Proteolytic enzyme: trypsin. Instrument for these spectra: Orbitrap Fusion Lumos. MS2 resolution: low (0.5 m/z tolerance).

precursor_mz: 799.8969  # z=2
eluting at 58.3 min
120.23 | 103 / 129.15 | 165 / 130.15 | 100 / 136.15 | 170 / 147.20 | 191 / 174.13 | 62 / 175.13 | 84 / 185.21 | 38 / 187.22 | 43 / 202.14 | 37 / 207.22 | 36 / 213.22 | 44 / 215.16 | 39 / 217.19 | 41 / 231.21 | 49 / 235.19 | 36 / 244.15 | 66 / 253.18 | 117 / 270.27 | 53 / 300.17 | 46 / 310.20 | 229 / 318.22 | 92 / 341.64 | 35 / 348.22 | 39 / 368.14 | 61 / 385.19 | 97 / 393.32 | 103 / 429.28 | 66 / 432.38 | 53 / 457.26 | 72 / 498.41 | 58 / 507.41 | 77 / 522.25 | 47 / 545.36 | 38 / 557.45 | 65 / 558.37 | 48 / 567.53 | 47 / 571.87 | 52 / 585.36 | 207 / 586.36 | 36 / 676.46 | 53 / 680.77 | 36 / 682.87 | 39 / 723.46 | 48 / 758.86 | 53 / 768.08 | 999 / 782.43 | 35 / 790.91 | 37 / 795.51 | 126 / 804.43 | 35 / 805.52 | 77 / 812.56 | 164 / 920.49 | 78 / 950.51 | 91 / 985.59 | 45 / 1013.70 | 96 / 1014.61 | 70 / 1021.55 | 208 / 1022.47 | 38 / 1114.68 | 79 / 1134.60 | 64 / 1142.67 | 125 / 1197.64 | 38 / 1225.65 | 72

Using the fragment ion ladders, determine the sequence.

Charge 2+ and m/z 799.8969 put the neutral mass of the precursor at 1597.779 Da.

Series: y; read from: C-terminus; start: water plus a proton (19.018):
y1 147.20: +128.18 = K/Q
y2 310.20: +163.00 = Y
y3 457.26: +147.06 = a mass that would fit F, or M(+15.99)
y(n) 804.43: +347.17 = a gap, left open
Subtract the last y ion from the whole peptide (MH+): 794.36 = a gap, left open

Starting from a proton (1.007), the b series reads from the N-terminus:
b2 270.27: +269.26 = a gap consistent with L/I + R
b3 385.19: +114.92 = D
b4 498.41: +113.22 = L/I
b5 585.36: +86.95 = S
b7 795.51: +210.15 = a gap consistent with L/I + P
b(n) 1013.70: +218.19 = a gap consistent with A + F, or A + M(+15.99), or M + S
b(n) 1142.67: +128.97 = E
Last b ion to whole peptide (MH+, less water): 438.11 = a gap, left open

Combined: [269.26 Da]DLS[210.15 Da][218.19 Da]E[147.06 Da]Y(K/Q). These steps give only the mass of each gap. Any L could be I.

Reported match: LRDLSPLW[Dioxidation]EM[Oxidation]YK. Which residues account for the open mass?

- LR: calculated 269.185, observed 269.26
- PL: calculated 210.137, observed 210.15
- W[Dioxidation]: calculated 218.069, observed 218.19
- M[Oxidation]: calculated 147.035, observed 147.06
Peptide mass: 1597.781 Da (calculated).

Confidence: fairly high, 90%
Fragment matches: 147.20 = y1+; 310.20 = y2+; 457.26 = y3+; 804.43 = y5+; 270.27 = b2+; 385.19 = b3+; 498.41 = b4+; 585.36 = b5+; 795.51 = b7+; 1013.70 = b8+; 1142.67 = b9+; 129.15 = y1-H2O+; 1197.64 = y9-NH3+; 253.18 = b2-NH3+; 368.14 = b3-NH3+; 557.45 = a5+; 985.59 = a8+; 1114.68 = a9+; 790.91 = p-H2O++; 136.15 = imm Y